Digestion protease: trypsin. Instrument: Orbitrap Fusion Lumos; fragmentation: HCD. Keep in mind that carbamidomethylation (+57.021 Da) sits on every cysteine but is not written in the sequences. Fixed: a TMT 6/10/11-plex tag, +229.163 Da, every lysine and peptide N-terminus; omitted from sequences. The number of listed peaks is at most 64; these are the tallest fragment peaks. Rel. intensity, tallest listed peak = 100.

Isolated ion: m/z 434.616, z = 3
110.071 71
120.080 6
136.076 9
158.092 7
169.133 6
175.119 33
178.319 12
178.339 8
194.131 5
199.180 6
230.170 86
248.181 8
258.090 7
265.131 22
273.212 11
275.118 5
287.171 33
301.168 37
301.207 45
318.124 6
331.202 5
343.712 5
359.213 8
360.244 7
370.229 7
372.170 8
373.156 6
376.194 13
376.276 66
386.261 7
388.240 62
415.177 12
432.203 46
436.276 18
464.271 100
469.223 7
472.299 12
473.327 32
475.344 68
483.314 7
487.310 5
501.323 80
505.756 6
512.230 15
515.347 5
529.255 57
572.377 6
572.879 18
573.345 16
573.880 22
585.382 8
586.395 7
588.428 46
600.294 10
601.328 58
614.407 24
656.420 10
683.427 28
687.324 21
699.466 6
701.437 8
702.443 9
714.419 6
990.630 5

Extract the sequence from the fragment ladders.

Charge 3+ and m/z 434.616 put the neutral mass of the precursor at 1300.826 Da.

y series, read from the C-terminus, starting from water plus a proton (19.018):
y1 376.276: +357.258 = K(+229.16)
y2 475.344: +99.068 = V
y3 588.428: +113.084 = L/I
Going from the last y ion to the whole peptide (MH+): 713.41 = a stretch of undetermined residues

b ladder as read from the N-terminus, with a proton (1.007) as the base:
b1 301.207: +300.200 = A with the terminal +229.16
b2 464.271: +163.064 = Y
b3 601.328: +137.057 = H
b4 714.419: +113.091 = L/I
Gap between the last b ion and the whole peptide (MH+, less water): 569.40 = a stretch of undetermined residues

With a calculated mass of 1300.827 Da, AYHLLVK is the matched peptide. The ladders do not distinguish L from I.

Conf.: 95%
Assigned peaks: 376.28 -> y1 | 475.34 -> y2 | 588.43 -> y3 | 501.32 -> y6^2 | 301.21 -> b1 | 464.27 -> b2 | 601.33 -> b3 | 301.17 -> b3^2 | 714.42 -> b4 | 273.21 -> a1 | 436.28 -> a2 | 110.07 -> imm. H | 136.08 -> imm. Y | 230.17 -> cleaved tag
Further peaks fit a co-eluting peptide: ASLLSAPPCR, 3+, precursor 434.25. Ions: 175.12 -> y1 | 388.24 -> b2 | 432.20 -> y3 | 529.26 -> y4 | 600.29 -> y5 | 614.41 -> b4 | 687.32 -> y6 | 701.44 -> b5